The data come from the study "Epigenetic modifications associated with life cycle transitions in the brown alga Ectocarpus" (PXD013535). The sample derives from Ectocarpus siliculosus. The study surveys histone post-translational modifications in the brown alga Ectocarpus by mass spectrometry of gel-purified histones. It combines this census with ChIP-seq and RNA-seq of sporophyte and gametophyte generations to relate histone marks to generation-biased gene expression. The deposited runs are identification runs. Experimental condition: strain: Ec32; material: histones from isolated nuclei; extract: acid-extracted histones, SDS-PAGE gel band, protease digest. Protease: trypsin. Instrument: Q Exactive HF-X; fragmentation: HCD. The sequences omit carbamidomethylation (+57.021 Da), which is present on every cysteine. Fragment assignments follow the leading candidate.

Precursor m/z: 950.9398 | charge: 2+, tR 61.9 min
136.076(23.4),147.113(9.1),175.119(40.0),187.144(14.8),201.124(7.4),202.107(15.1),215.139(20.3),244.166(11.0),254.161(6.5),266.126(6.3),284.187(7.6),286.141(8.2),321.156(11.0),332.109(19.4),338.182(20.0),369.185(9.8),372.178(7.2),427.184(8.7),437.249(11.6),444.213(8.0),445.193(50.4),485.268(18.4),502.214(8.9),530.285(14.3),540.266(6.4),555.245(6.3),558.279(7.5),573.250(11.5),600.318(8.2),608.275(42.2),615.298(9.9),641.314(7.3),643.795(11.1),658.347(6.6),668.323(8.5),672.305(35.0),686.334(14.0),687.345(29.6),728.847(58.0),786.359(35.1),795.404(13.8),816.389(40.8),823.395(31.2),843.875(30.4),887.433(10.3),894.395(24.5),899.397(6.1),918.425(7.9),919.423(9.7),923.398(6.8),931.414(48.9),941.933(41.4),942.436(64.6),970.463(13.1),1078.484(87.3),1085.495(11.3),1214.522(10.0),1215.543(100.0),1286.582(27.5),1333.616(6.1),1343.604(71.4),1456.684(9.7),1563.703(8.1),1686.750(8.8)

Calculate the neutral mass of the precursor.
1899.865 Da. Working: subtract the proton mass 1.00728 from the m/z, then multiply by 2.

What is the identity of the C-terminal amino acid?
That is arginine (R).

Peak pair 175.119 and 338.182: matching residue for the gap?
The gap equals 163.063 and corresponds to tyrosine (Y), which has a residue mass of 163.063.

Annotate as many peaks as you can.
136.076: Y immonium
175.119: y1
187.144: a2
215.139: b2
266.126: internal GAH
286.141: internal DLG
321.156: y2-NH3
332.109: internal TDD
338.182: y2
427.184: b4-H2O
437.249: y3
445.193: b4
530.285: a5
540.266: b5-H2O
558.279: b5
600.318: y4
608.275: y9(2+)
615.298: b6
643.795: y10(2+)
668.323: b7-H2O
672.305: y11(2+)
686.334: b7
687.345: y5
728.847: y12(2+)
786.359: y13(2+)
795.404: a8
816.389: y6
823.395: b8
843.875: y14(2+)
894.395: y15(2+)
931.414: y7
941.933: prec-H2O(2+)
942.436: prec-H2O(2+)+i
970.463: b9
1078.484: y8
1085.495: b10
1214.522: b11
1215.543: y9
1286.582: y10
1343.604: y11
1456.684: y12
1563.703: b14
1686.750: y14

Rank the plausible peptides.
LTDDLGAHFDESYVYR - very high, 99%

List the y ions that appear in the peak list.
y1, y2, y3, y4, y5, y6, y7, y8, y9, y10, y11, y12, y13, y14 and y15.